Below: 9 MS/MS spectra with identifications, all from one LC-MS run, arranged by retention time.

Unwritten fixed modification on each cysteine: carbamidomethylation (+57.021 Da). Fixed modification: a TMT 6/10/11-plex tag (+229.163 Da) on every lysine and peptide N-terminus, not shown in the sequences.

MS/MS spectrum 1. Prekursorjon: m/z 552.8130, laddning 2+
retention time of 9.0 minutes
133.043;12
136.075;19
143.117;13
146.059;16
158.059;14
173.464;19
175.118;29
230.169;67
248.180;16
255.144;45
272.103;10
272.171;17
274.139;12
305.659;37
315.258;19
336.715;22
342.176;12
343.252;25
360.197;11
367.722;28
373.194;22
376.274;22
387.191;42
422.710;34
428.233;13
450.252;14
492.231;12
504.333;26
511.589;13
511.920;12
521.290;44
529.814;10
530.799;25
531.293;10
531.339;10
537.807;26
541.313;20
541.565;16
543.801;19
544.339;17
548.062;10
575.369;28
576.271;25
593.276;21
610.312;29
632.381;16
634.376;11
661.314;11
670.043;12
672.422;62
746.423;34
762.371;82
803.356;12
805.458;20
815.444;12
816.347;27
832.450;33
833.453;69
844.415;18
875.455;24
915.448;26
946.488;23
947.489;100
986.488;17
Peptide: ISTTNSPR
Posterior probability: 0.99
Mods: only the fixed ones; Precursor mass error: -2.1 ppm; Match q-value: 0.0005; Protein: General negative regulator of transcription subunit (CTHT_0046170, G0S9K1); Residues the ladder does not order: S2-T4
Peaks accounted for:
- 175.118: y1
- 272.171: y2
- 762.371: y7
- 343.252: b1
- 632.381: b4
- 746.423: b5
- 833.453: b6
- 255.144: y2-NH3
- 342.176: y3-NH3
- 815.444: b6-H2O
- 315.258: a1
- 805.458: a6
- 230.169: cleaved tag

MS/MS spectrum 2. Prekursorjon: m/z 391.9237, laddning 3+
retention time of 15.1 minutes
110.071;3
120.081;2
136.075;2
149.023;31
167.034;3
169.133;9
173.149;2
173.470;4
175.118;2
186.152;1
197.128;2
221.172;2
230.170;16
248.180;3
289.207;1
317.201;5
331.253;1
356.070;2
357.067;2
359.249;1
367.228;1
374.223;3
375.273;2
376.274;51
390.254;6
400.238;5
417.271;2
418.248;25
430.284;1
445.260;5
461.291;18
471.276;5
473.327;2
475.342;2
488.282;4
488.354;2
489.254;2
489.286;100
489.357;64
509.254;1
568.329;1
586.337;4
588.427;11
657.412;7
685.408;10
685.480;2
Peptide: STAPVLK
Posterior probability: 0.99
Mods: only the fixed ones; Precursor mass error: -3.6 ppm; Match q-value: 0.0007; Protein: nitric oxide dioxygenase (CTHT_0019520, G0S336); Residues the ladder does not order: none
Peaks accounted for:
- 376.274: y1
- 489.357: y2
- 588.427: y3
- 685.480: y4
- 317.201: b1
- 418.248: b2
- 489.286: b3
- 586.337: b4
- 685.408: b5
- 359.249: y1-NH3
- 400.238: b2-H2O
- 471.276: b3-H2O
- 568.329: b4-H2O
- 289.207: a1
- 390.254: a2
- 461.291: a3
- 657.412: a5
- 169.133: internal-PV-CO
- 197.128: internal-PV
- 230.170: cleaved tag

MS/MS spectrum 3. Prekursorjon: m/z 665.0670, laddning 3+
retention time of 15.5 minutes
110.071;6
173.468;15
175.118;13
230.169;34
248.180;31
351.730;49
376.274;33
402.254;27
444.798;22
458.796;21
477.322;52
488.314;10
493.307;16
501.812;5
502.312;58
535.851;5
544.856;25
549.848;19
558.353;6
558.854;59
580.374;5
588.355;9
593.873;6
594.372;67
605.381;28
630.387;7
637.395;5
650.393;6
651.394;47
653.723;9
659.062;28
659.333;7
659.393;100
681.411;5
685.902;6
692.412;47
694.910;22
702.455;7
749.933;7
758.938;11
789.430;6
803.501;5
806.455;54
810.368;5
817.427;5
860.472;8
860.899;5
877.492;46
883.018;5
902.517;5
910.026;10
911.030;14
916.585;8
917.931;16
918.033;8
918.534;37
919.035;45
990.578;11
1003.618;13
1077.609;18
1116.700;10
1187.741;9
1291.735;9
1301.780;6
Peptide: KDTISLANSQTK
Posterior probability: 0.99
Mods: only the fixed ones; Precursor mass error: -1.6 ppm; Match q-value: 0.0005; Protein: Phosphodiesterase (CTHT_0026430, G0S6J4); Residues the ladder does not order: K1-D2
Peaks accounted for:
- 376.274: y1
- 477.322: y2
- 605.381: y3
- 692.412: y4
- 806.455: y5
- 877.492: y6
- 990.578: y7
- 1077.609: y8
- 1291.735: y10
- 702.455: b2
- 351.730: b2++
- 803.501: b3
- 402.254: b3++
- 916.585: b4
- 458.796: b4++
- 1003.618: b5
- 502.312: b5++
- 1116.700: b6
- 558.854: b6++
- 1187.741: b7
- 594.372: b7++
- 1301.780: b8
- 651.394: b8++
- 694.910: b9++
- 758.938: b10++
- 588.355: y3-NH3
- 789.430: y5-NH3
- 860.472: y6-NH3
- 493.307: b5-H2O++
- 549.848: b6-H2O++
- 685.902: b9-H2O++
- 749.933: b10-H2O++
- 659.062: precursor-H2O+++
- 659.393: precursor-NH3+++
- 230.169: cleaved tag

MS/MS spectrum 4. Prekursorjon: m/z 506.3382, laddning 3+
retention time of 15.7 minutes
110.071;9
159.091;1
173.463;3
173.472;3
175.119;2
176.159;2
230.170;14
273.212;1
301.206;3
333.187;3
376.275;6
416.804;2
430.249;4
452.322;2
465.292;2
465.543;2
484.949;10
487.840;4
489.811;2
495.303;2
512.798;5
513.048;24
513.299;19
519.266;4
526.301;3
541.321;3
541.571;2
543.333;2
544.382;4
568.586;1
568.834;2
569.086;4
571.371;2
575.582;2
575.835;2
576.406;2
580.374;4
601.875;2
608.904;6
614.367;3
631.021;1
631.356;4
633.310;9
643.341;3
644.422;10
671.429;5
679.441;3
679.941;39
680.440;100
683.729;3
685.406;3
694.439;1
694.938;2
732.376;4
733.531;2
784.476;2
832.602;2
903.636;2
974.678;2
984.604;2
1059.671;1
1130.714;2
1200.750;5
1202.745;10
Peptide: AELAAVKK
Posterior probability: 0.90
Mods: only the fixed ones; Precursor mass error: -1.9 ppm; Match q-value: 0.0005; Protein: peptidylprolyl isomerase (CTHT_0046150, G0S9J9); Residues the ladder does not order: none
Peaks accounted for:
- 376.275: y1
- 733.531: y2
- 832.602: y3
- 416.804: y3++
- 903.636: y4
- 452.322: y4++
- 974.678: y5
- 487.840: y5++
- 544.382: y6++
- 608.904: y7++
- 301.206: b1
- 430.249: b2
- 543.333: b3
- 614.367: b4
- 685.406: b5
- 784.476: b6
- 571.371: b7++
- 273.212: a1
- 230.170: cleaved tag

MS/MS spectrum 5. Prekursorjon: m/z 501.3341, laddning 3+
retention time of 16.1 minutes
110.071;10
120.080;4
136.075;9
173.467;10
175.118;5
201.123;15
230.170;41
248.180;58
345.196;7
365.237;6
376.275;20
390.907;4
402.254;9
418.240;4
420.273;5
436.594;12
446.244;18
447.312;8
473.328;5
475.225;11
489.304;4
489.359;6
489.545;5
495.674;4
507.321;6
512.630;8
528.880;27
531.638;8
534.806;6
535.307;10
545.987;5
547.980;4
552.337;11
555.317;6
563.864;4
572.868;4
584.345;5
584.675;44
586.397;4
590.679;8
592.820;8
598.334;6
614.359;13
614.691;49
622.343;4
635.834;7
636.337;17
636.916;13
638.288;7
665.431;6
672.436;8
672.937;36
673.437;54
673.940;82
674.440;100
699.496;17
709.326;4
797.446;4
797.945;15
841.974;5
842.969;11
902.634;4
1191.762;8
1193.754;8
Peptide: TDKPLLK
Posterior probability: 0.90
Mods: only the fixed ones; Precursor mass error: -2.9 ppm; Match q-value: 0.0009; Protein: 60S ribosomal protein L2-like protein (CTHT_0023090, G0S4P8); Residues the ladder does not order: P4-L5
Peaks accounted for:
- 376.275: y1
- 489.359: y2
- 699.496: y4
- 528.880: y5++
- 586.397: y6++
- 446.244: b2
- 402.254: b3++
- 507.321: b5++
- 563.864: b6++
- 230.170: cleaved tag

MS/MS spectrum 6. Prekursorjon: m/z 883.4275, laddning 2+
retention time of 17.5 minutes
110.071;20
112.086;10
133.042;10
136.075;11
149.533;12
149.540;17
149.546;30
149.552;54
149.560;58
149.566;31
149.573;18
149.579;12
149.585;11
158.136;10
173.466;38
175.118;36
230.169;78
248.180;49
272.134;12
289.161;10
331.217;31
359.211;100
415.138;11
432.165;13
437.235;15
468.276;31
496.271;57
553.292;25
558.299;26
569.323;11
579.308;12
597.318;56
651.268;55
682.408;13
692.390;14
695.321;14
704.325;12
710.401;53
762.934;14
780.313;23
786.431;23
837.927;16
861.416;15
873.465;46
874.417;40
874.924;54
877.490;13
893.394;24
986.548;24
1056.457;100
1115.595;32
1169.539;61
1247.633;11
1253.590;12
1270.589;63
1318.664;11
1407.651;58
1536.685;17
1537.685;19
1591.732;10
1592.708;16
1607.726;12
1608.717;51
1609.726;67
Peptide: EHTIYIEMACNR
Posterior probability: 0.99
Mods: only the fixed ones; Precursor mass error: -4.8 ppm; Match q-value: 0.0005; Protein: Alpha-mannosidase (CTHT_0067100, G0SGP6); Residues the ladder does not order: M8-C10
Peaks accounted for:
- 175.118: y1
- 289.161: y2
- 651.268: y5
- 780.313: y6
- 893.394: y7
- 1056.457: y8
- 1169.539: y9
- 1270.589: y10
- 1407.651: y11
- 704.325: y11++
- 359.211: b1
- 496.271: b2
- 597.318: b3
- 710.401: b4
- 873.465: b5
- 986.548: b6
- 1115.595: b7
- 558.299: b7++
- 1591.732: b11
- 272.134: y2-NH3
- 432.165: y3-NH3
- 695.321: y11-H2O++
- 579.308: b3-H2O
- 692.390: b4-H2O
- 331.217: a1
- 468.276: a2
- 569.323: a3
- 682.408: a4
- 874.417: precursor-H2O++
- 874.924: precursor-NH3++
- 110.071: immonium H
- 112.086: immonium R-NH3
- 133.042: immonium C(cam)
- 136.075: immonium Y
- 230.169: cleaved tag

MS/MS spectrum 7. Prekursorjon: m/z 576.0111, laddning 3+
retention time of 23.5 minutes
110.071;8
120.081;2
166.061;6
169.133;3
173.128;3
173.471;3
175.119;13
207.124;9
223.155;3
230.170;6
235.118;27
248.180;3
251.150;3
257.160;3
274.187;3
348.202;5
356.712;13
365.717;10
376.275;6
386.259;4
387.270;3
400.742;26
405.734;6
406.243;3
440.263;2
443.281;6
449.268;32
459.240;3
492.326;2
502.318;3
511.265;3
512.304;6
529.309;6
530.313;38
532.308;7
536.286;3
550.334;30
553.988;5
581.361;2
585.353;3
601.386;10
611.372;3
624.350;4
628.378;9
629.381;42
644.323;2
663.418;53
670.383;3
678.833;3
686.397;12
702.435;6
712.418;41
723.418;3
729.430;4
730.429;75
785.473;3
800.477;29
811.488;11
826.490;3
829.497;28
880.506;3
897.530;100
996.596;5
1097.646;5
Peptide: GVGSVTVPHLYIVR
Posterior probability: 0.99
Mods: only the fixed ones; Precursor mass error: -1.5 ppm; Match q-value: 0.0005; Protein: Protein transport protein SEC24 (CTHT_0048450, G0SB06); Residues the ladder does not order: G1-V2
Peaks accounted for:
- 175.119: y1
- 274.187: y2
- 387.270: y3
- 550.334: y4
- 663.418: y5
- 800.477: y6
- 400.742: y6++
- 897.530: y7
- 449.268: y7++
- 996.596: y8
- 1097.646: y9
- 386.259: b2
- 443.281: b3
- 530.313: b4
- 629.381: b5
- 730.429: b6
- 829.497: b7
- 532.308: b9++
- 670.383: b11++
- 257.160: y2-NH3
- 880.506: y7-NH3
- 512.304: b4-H2O
- 611.372: b5-H2O
- 712.418: b6-H2O
- 811.488: b7-H2O
- 502.318: a4
- 601.386: a5
- 702.435: a6
- 207.124: internal-PH-CO
- 223.155: internal-HL-CO
- 235.118: internal-PH
- 251.150: internal-HL
- 348.202: internal-PHL
- 511.265: internal-PHLY
- 624.350: internal-PHLYI
- 723.418: internal-PHLYIV
- 110.071: immonium H
- 230.170: cleaved tag

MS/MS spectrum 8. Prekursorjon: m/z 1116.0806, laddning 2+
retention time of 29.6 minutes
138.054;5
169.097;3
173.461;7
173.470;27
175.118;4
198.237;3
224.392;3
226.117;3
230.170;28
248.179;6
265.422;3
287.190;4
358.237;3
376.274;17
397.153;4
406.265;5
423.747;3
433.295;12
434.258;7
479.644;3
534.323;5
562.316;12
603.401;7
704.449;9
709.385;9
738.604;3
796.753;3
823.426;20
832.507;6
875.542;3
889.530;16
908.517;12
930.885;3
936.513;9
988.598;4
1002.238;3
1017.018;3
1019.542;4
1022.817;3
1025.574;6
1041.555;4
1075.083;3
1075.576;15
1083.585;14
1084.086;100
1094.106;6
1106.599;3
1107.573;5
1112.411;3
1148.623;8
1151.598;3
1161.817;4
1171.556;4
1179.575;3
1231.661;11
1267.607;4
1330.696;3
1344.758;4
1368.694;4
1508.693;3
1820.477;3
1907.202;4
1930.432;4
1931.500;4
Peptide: GFQFNIM[Oxidation]CVGQTGLGK
Posterior probability: 0.90
Mods: oxidation on M7; Precursor mass error: -8.0 ppm; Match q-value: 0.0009; Protein: Putative GTP binding protein (CTHT_0001700, G0RZ49); Residues the ladder does not order: G13-L14
Peaks accounted for:
- 376.274: y1
- 433.295: y2
- 603.401: y4
- 704.449: y5
- 832.507: y6
- 889.530: y7
- 988.598: y8
- 1148.623: y9
- 287.190: b1
- 434.258: b2
- 562.316: b3
- 709.385: b4
- 823.426: b5
- 936.513: b6
- 1231.661: y10-CH4SO
- 1019.542: b7-CH4SO
- 1179.575: b8-CH4SO
- 406.265: a2
- 534.323: a3
- 908.517: a6
- 1084.086: precursor-CH4SO++
- 1107.573: precursor-NH3++
- 230.170: cleaved tag

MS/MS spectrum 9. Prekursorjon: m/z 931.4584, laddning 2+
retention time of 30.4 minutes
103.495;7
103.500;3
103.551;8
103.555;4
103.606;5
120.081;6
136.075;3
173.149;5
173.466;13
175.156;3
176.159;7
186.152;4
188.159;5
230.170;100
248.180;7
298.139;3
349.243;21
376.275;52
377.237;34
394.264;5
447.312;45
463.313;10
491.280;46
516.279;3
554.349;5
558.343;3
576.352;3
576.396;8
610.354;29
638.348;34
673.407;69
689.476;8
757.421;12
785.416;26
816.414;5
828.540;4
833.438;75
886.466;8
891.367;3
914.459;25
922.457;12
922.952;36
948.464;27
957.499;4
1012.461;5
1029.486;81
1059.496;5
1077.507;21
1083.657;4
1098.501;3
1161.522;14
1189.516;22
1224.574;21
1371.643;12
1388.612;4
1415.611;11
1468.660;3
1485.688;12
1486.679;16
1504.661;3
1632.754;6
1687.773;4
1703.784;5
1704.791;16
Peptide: FNFFEDCPEAK
Posterior probability: 0.99
Mods: only the fixed ones; Precursor mass error: -5.4 ppm; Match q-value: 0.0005; Protein: T-complex protein 1 subunit eta (CTHT_0018870, G0S2X8); Residues the ladder does not order: none
Peaks accounted for:
- 376.275: y1
- 447.312: y2
- 576.352: y3
- 673.407: y4
- 833.438: y5
- 948.464: y6
- 1077.507: y7
- 1224.574: y8
- 1371.643: y9
- 1485.688: y10
- 377.237: b1
- 491.280: b2
- 638.348: b3
- 785.416: b4
- 914.459: b5
- 1029.486: b6
- 1189.516: b7
- 1415.611: b9
- 558.343: y3-H2O
- 816.414: y5-NH3
- 1059.496: y7-H2O
- 1012.461: b6-NH3
- 349.243: a1
- 610.354: a3
- 757.421: a4
- 886.466: a5
- 1161.522: a7
- 922.457: precursor-H2O++
- 922.952: precursor-NH3++
- 298.139: internal-PEA
- 120.081: immonium F
- 230.170: cleaved tag
- 1486.679: y10 isotope

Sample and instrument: The sample comes from Thermochaetoides thermophila. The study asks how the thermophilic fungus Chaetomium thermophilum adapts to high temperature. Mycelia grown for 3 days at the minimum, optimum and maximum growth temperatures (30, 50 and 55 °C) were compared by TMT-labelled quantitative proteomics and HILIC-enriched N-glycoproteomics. Protein digestion was performed with trypsin. Instrument: Q Exactive Plus; fragmentation: HCD.